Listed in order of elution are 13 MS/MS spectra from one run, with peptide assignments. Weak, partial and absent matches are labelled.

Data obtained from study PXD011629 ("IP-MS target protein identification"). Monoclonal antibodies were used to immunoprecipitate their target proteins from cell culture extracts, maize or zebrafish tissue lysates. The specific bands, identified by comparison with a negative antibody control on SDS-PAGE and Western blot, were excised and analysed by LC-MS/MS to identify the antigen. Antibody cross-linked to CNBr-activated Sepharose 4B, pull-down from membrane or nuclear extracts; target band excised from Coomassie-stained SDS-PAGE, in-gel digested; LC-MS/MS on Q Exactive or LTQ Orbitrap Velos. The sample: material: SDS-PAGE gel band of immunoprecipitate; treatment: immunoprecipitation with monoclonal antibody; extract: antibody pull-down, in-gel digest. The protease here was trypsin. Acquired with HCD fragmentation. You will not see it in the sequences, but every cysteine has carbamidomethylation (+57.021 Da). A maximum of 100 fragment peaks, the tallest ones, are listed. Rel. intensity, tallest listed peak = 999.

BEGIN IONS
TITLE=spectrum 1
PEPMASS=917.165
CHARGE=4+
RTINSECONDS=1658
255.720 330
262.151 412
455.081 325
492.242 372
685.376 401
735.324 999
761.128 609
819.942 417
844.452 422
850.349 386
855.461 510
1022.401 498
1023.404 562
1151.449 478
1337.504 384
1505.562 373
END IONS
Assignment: RLSESSALKQPATPTAAESSEGEGEEGDDGGETESR at M+1
Match confidence: fairly high
Intensity explained: 83%
Assigned peaks: y2 262.151, y4 492.242, b13++ 685.376, y7 735.324, b16++ 819.942, b8 844.452, y8 850.349, b17++ 855.461, y10 1022.401, y10 isotope 1023.404, y11 1151.449, y13 1337.504, y15-H2O 1505.562

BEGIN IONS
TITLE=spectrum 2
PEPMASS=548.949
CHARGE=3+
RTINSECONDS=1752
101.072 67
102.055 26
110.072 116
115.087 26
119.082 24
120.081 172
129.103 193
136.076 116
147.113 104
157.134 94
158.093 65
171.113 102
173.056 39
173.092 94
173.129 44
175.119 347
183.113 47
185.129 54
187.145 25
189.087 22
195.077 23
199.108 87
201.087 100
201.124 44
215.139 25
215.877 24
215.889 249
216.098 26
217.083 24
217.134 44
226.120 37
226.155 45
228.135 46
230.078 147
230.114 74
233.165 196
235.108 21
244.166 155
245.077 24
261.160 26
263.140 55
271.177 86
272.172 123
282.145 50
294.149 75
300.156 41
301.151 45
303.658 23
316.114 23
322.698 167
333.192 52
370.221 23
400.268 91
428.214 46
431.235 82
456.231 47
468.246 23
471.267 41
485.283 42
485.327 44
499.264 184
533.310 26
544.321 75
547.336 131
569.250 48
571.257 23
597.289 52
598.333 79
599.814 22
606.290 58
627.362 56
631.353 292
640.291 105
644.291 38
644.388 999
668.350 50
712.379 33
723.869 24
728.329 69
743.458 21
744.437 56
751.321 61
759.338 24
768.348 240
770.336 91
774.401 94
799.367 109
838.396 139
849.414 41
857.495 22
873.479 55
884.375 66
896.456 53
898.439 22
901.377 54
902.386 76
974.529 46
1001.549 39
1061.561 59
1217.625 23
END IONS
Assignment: TPTQTN[Deamidated]GSNVPFKPR
Match confidence: high
Intensity explained: 37%
Assigned peaks: immonium Q 101.072, immonium F 120.081, y1-NH3 158.093, a2 171.113, y1 175.119, b2 199.108, y2 272.172, b3-H2O 282.145, b3 300.156, internal-SNV 301.151, y5++ 322.698, y3 400.268, b4 428.214, y4 547.336, y5-NH3 627.362, b6 644.291, y5 644.388, y13++ 723.869, y6 743.458, b8-H2O 770.336, y7 857.495, b9-H2O 884.375, b9 902.386, y9 1001.549, y11 1217.625

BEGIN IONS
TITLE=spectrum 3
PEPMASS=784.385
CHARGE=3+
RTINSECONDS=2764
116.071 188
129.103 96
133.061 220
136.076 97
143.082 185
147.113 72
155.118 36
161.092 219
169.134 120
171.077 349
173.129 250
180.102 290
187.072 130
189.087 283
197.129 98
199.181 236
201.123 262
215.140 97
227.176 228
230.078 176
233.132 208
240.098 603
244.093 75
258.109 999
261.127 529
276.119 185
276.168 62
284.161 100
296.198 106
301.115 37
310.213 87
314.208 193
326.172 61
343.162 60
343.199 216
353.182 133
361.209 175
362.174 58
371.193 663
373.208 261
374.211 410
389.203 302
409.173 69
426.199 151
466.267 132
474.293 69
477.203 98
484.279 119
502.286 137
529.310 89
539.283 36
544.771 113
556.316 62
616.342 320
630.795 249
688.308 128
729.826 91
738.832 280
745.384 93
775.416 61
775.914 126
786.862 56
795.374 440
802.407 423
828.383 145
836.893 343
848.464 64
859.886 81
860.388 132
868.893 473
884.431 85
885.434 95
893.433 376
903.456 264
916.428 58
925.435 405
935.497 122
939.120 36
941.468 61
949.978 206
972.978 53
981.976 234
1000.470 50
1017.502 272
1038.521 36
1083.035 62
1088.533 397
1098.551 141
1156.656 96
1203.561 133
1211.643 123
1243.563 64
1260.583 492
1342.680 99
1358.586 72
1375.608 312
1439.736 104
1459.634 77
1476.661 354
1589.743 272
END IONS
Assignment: STSIIVM[Dioxidation]LTDGDANVGESRPEK
Match confidence: very low
Alternatives: STSIVIM[Dioxidation]LTDGDANVGESRPEK, very low
The peaks leave doubt about the order of one residue pair.
Assigned peaks (best match): y1-H2O 129.103, y1 147.113, a2 161.092, b2-H2O 171.077, b2 189.087, internal-GDA 244.093, b3-H2O 258.109, b3 276.119, internal-SII-H2O 296.198, internal-DAN 301.115, internal-SII 314.208, a4 361.209, b4-H2O 371.193, y3 373.208, b4 389.203, a5 474.293, b5-H2O 484.279, b5 502.286, y4 529.310, y5 616.342, y6 745.384, y7 802.407, y17-H2O++ 916.428, y17++ 925.435, y18-H2O++ 972.978, y18++ 981.976, y19++ 1038.521, b16-NH3 1589.743

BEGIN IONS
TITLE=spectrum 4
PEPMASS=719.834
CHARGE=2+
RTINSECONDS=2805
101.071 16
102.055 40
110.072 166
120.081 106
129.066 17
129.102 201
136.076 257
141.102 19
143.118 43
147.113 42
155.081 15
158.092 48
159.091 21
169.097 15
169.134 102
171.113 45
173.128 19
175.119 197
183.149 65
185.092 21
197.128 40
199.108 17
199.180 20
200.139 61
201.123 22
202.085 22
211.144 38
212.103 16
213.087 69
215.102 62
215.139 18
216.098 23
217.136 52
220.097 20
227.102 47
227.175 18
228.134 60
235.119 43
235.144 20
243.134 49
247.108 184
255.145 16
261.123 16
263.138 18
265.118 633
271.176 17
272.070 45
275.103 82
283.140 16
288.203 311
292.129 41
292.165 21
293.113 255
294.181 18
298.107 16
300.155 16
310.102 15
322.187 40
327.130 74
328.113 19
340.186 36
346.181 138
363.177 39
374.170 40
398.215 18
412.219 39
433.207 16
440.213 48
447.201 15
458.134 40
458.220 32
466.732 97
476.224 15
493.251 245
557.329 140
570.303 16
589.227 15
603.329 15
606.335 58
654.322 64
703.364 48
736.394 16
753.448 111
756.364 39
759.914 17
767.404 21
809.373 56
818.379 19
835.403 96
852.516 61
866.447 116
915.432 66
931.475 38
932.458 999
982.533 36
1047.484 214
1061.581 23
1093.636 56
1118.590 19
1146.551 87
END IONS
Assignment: EYVDPNN[Deamidated]IFGNR
Match confidence: medium
Alternatives: EYVDPN[Deamidated]NIFGNR, very low
Positional isomers that this scan does not fully resolve.
Assigned peaks (best match): a1 102.055, immonium F 120.081, immonium Y 136.076, y1-NH3 158.092, y1 175.119, internal-DP-CO 185.092, internal-PN 212.103, internal-DP 213.087, internal-VD 215.102, internal-YV-CO 235.144, internal-YV 263.138, a2 265.118, b2-H2O 275.103, b2 293.113, internal-DPN 327.130, y3 346.181, b3-H2O 374.170, internal-N[Deamidated]IFG 433.207, internal-PNN[Deamidated]I 440.213, y8-NH3++ 458.220, y8++ 466.732, y4-NH3 476.224, y4 493.251, y5 606.335, y7-NH3 818.379, y7 835.403, y8-NH3 915.432, y8 932.458, y9 1047.484, y10 1146.551

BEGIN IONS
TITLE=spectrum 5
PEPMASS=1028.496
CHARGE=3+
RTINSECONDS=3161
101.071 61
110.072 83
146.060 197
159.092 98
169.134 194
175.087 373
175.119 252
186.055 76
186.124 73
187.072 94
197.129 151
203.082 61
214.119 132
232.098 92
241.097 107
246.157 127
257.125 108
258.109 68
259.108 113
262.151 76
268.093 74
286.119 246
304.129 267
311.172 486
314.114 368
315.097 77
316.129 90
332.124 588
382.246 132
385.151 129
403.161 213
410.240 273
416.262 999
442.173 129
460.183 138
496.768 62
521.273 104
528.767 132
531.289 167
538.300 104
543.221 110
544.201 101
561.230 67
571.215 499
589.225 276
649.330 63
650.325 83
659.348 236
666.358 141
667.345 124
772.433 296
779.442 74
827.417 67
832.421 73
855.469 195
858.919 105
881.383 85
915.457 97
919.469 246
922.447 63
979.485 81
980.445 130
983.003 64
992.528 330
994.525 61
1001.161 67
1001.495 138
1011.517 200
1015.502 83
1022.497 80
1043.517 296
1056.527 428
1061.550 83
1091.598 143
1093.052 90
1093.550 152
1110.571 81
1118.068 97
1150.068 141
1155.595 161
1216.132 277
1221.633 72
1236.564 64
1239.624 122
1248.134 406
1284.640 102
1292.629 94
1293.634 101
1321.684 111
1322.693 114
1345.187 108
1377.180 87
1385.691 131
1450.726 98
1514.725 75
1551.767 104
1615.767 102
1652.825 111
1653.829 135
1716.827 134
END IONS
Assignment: W[Oxidation]EAGEPVNVGAQLTTETEVHM[Oxidation]LQDGIAR
Match confidence: medium
Alternatives: EW[Oxidation]AGEPVNVGAQLTTETEVHM[Oxidation]LQDGIAR, very low
The peaks leave doubt about the order of one residue pair.
Assigned peaks (best match): immonium Q 101.071, immonium H 110.072, immonium W 159.092, internal-PV-CO 169.134, a1 175.087, y1 175.119, internal-VN-CO 186.124, internal-GE 187.072, internal-PV 197.129, internal-VN 214.119, y2 246.157, internal-GAQ 257.125, internal-EAG 258.109, a2 304.129, internal-PVN 311.172, b2-H2O 314.114, b2 332.124, b3-H2O 385.151, b3 403.161, internal-PVNV 410.240, y4 416.262, b4-H2O 442.173, b4 460.183, y9-CH4SO++ 496.768, y9++ 528.767, y5 531.289, internal-PVNVGA 538.300, a5 561.230, b5-H2O 571.215, b5 589.225, y6 659.348, y7 772.433, y8-CH4SO 855.469, y15++ 858.919, b8-H2O 881.383, y16++ 915.457, y8 919.469, y17++ 979.485, b9-H2O 980.445, y9-CH4SO 992.528, y19-CH4SO++ 1011.517, p-H2O+++ 1022.497, y19++ 1043.517, y9 1056.527, y10-CH4SO 1091.598, y20++ 1093.052, y20++ isotope 1093.550, y21-CH4SO++ 1118.068, y21++ 1150.068, y10 1155.595, y23-CH4SO++ 1216.132, b12-H2O 1236.564, y23-NH3++ 1239.624, y23++ 1248.134, y11 1284.640, y12-CH4SO 1321.684, y12-CH4SO isotope 1322.693, y12 1385.691, y13-CH4SO 1450.726, y13 1514.725, y14 1615.767, y15-CH4SO 1652.825, y15-CH4SO isotope 1653.829, y15 1716.827

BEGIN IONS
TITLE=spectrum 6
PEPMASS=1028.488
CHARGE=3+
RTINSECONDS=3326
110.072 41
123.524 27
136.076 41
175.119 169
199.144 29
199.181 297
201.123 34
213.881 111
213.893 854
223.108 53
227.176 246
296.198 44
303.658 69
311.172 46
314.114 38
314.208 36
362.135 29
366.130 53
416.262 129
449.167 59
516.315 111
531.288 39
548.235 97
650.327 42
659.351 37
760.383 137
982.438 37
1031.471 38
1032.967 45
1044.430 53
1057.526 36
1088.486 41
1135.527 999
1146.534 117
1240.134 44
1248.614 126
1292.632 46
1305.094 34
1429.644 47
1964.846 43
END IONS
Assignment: ILSYDTVVQTTGDSW[Dioxidation]HIPYDEDLVER
Match confidence: very low
Assigned peaks: immonium H 110.072, immonium Y 136.076, y1 175.119, internal-VV 199.144, a2 199.181, internal-LS 201.123, b2 227.176, b3-H2O 296.198, b3 314.208, internal-SYD 366.130, y4 516.315, y6 760.383, y16++ 982.438, y17++ 1032.967, y18-NH3++ 1088.486, y9 1135.527, y19++ 1146.534, y10 1248.614

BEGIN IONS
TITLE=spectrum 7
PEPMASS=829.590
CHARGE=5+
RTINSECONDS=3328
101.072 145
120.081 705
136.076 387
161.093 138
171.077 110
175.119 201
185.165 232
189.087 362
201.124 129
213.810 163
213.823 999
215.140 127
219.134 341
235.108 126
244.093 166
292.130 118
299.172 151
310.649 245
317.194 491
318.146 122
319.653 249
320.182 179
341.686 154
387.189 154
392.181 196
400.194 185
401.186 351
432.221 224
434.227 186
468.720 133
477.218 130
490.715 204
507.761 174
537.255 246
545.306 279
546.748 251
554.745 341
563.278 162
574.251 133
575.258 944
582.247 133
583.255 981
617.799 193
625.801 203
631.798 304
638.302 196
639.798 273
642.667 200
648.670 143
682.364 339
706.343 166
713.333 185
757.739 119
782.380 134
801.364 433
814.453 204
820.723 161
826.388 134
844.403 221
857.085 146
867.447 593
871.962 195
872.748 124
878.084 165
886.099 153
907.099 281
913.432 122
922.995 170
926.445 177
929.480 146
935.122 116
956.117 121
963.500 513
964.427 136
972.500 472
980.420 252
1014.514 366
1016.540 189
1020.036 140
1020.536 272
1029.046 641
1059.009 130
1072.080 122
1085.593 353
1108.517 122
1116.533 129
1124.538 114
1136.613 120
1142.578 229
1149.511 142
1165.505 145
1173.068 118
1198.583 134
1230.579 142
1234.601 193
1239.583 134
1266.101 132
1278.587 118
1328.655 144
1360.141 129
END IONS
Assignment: unassigned

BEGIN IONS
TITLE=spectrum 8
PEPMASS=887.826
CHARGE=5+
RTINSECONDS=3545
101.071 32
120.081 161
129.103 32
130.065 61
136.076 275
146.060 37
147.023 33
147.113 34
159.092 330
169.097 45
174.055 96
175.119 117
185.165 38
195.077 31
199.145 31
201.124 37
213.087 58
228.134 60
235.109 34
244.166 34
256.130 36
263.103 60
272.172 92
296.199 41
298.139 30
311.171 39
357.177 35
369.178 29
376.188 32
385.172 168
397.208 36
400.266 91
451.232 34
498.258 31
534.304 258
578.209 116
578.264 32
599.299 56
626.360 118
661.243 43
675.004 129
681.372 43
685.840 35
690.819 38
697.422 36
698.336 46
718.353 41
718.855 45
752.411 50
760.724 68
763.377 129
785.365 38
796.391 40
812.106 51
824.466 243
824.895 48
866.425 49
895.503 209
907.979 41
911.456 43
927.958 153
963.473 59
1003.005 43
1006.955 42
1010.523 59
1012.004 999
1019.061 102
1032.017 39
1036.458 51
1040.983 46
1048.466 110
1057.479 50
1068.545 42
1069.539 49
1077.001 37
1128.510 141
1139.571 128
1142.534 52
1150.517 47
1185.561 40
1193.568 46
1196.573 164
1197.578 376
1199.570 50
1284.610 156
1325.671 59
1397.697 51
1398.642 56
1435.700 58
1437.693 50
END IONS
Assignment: DKQVLLHW[Dioxidation]GYYPDSYDTWIPASEIEASVEDAPTPEKPR
Match confidence: medium
Assigned peaks: immonium Q 101.071, immonium Y 136.076, immonium W 159.092, internal-PA 169.097, y1 175.119, internal-PD 213.087, internal-QV 228.134, internal-PAS 256.130, y2 272.172, internal-PASE 385.172, y3 400.266, internal-PASEI 498.258, internal-PDSYD 578.209, y5 626.360, y19+++ 675.004, b6 697.422, b11++ 718.353, b11++ isotope 718.855, y14++ 763.377, y7 824.466, y8 895.503, y17++ 927.958, y18++ 963.473, y19-H2O++ 1003.005, b16++ 1006.955, y9 1010.523, y19++ 1012.004, b17-H2O++ 1048.466, b17++ 1057.479, y20++ 1068.545, y10 1139.571, b29+++ 1142.534, b18++ 1150.517, y12 1325.671, b11 1435.700

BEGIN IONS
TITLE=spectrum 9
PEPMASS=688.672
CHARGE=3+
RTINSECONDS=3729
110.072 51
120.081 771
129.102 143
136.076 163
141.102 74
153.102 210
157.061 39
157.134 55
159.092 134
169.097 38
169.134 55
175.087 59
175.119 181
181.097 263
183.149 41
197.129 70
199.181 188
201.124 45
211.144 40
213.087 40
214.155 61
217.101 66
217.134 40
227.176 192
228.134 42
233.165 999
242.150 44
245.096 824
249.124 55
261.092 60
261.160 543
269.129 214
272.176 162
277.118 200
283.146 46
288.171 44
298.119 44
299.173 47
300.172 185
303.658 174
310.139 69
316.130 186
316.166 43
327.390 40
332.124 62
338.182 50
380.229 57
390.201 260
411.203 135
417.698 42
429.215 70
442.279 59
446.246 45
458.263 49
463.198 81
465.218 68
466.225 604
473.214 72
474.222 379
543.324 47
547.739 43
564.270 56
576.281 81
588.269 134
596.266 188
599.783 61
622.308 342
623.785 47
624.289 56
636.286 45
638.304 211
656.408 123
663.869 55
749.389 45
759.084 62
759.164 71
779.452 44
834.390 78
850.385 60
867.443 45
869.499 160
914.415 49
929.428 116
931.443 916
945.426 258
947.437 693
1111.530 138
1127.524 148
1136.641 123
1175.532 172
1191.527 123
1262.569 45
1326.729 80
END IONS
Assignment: LFEWLIAPM[Dioxidation]PPDHFYR
Match confidence: fairly high
Intensity explained: 53%
Assigned peaks: immonium H 110.072, immonium F 120.081, immonium Y 136.076, internal-AP-CO 141.102, immonium W 159.092, internal-AP 169.097, y1 175.119, internal-LI-CO 199.181, internal-PD 213.087, internal-LI 227.176, a2 233.165, internal-FE-CO 249.124, internal-PM[Dioxidation] 261.092, b2 261.160, internal-WL-CO 272.176, internal-FE 277.118, internal-EW-H2O 298.119, internal-WL 300.172, internal-PPD 310.139, internal-EW 316.130, y2 338.182, b3 390.201, internal-EWL-H2O 411.203, y6++ 417.698, internal-EWL 429.215, internal-FEW 463.198, y7++ 466.225, y8++ 547.739, b4 576.281, y9++ 596.266, y4 622.308, y6 834.390, y7-NH3 914.415, y7 931.443, y9 1191.527, y10 1262.569

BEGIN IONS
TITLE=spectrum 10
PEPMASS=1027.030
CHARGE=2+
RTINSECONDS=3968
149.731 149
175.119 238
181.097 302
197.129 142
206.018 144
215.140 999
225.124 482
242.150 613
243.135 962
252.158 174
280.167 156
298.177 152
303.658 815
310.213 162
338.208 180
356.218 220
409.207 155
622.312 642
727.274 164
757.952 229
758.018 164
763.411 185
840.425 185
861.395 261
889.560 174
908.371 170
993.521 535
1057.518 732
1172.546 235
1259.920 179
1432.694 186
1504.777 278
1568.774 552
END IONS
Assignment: EIIQPTVVDPVSFM[Oxidation]FWK at M+1
Match confidence: fairly high
Alternatives: EIIQPTVVDPVSFMFW[Oxidation]K at M+1, very low
Positional isomers that this scan does not fully resolve.
Intensity explained: 60%
Assigned peaks (best match): internal-PV 197.129, a2 215.140, b2-H2O 225.124, internal-IQ 242.150, b2 243.135, internal-PTV-H2O 280.167, internal-PTV 298.177, b3-H2O 338.208, b3 356.218, y6 861.395, y8-CH4SO 993.521, y8 1057.518, y9 1172.546, y13-CH4SO 1504.777, y13 1568.774

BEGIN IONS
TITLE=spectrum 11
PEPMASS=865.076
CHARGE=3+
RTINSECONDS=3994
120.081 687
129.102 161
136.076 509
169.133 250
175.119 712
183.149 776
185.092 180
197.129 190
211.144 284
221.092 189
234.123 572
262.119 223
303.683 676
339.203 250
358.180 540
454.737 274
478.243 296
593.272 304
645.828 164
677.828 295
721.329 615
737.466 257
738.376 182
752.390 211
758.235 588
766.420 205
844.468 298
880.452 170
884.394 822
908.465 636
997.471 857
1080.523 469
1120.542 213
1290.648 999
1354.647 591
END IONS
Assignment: NFADTLGYNIEPIM[Oxidation]LYQDMTAR at M+1
Match confidence: fairly high
Intensity explained: 64%
Assigned peaks: immonium F 120.081, immonium Y 136.076, y1 175.119, internal-PI-CO 183.149, internal-PI 211.144, internal-GY 221.092, a2 234.123, b2 262.119, internal-PIM[Oxidation] 358.180, y4 478.243, y5 593.272, y11-CH4SO++ 645.828, y11++ 677.828, y6 721.329, y7 884.394, y8 997.471, y11-CH4SO 1290.648, y11 1354.647

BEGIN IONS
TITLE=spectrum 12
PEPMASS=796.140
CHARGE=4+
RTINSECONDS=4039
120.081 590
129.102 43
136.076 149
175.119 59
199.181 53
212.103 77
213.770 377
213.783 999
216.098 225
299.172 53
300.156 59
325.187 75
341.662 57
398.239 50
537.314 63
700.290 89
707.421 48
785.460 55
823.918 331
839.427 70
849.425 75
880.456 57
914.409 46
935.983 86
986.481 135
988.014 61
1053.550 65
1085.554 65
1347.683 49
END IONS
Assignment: QENQEAVGGFFSQIGELYVVHHLW[Dioxidation]AYK
Match confidence: very low
Assigned peaks: immonium F 120.081, y1-H2O 129.102, immonium Y 136.076, internal-SQ 216.098, internal-QIG 299.172, internal-EAV 300.156, b6 700.290, y13++ 823.918, y6 849.425, y14++ 880.456, y15-NH3++ 935.983, y7 986.481, y16++ 988.014, y8 1085.554, y10 1347.683

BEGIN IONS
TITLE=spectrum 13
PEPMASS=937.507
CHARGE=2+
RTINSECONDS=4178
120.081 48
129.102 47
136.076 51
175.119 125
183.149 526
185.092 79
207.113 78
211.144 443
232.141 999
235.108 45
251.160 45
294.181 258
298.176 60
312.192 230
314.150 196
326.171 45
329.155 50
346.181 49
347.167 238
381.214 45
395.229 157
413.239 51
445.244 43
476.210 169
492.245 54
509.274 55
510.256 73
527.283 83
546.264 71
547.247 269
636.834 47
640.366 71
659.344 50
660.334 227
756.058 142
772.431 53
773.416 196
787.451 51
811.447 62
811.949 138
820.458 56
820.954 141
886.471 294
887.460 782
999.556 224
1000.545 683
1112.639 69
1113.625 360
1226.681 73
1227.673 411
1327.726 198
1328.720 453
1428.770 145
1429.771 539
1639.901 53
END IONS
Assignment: FSPLTTNLINLLAEN[Deamidated]GR
Match confidence: high
Intensity explained: 79%
Assigned peaks: immonium F 120.081, y1 175.119, internal-PL-CO 183.149, internal-SP 185.092, a2 207.113, internal-PL 211.144, y2 232.141, b2 235.108, internal-PLT-H2O 294.181, internal-SPL 298.176, internal-PLT 312.192, b3-H2O 314.150, y3-H2O 329.155, y3 347.167, internal-PLTT 413.239, b4 445.244, y4 476.210, internal-PLTTN 527.283, y5 547.247, internal-PLTTNL 640.366, y6 660.334, y7 773.416, y15-H2O++ 811.447, y15-NH3++ 811.949, y15++ 820.458, y8 887.460, y9 1000.545, y10 1113.625, y11 1227.673, y12 1328.720, y13 1429.771, y15 1639.901